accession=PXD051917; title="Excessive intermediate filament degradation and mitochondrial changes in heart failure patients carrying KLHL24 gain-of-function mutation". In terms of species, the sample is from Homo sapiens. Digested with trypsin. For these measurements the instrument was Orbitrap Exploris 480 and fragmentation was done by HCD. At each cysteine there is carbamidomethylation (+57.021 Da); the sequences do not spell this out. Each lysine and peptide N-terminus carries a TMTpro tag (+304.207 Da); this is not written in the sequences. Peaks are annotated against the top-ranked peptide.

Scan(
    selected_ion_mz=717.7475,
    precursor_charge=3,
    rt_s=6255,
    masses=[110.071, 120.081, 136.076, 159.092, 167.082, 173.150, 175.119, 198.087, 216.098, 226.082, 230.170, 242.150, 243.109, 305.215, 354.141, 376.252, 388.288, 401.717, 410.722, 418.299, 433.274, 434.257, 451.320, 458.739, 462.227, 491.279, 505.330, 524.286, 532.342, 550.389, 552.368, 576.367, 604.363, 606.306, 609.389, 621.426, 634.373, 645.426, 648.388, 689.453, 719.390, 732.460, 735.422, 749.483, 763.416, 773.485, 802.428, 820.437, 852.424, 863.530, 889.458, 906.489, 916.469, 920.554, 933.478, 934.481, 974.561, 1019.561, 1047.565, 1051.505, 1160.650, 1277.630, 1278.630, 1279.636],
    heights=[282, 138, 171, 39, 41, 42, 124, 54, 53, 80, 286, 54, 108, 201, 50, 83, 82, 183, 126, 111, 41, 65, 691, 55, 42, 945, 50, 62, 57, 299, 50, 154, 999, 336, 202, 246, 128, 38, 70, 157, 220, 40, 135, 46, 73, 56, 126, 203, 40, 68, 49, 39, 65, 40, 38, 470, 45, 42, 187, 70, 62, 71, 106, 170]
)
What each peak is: int TN-H2O = 198.087, int TN = 216.098, int LQ = 242.150, int QN = 243.109, intact tag = 305.215, b1 = 434.257, y1 = 451.320, b2 = 491.279, y2 = 550.389, b3 = 606.306, y3 = 621.426, b4 = 719.390, y4-NH3 = 732.460, y4 = 749.483, b5-H2O = 802.428, b5 = 820.437, y5 = 863.530, a6 = 906.489, b6-H2O = 916.469, b6 = 934.481, y6-NH3 = 974.561, b7 = 1047.565, b8 = 1160.650
Top hit: EGDLTNLLQNQAVK - confident, 99%
Mods: only the fixed ones | Formula: C81[13C]14H161N21[15N]4O30 | Matched intensity: 49% | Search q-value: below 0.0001 | From protein: Fanconi anemia group I protein (FANCI, Q9NVI1) | Species: Homo sapiens | Neutral mass: 2150.221 Da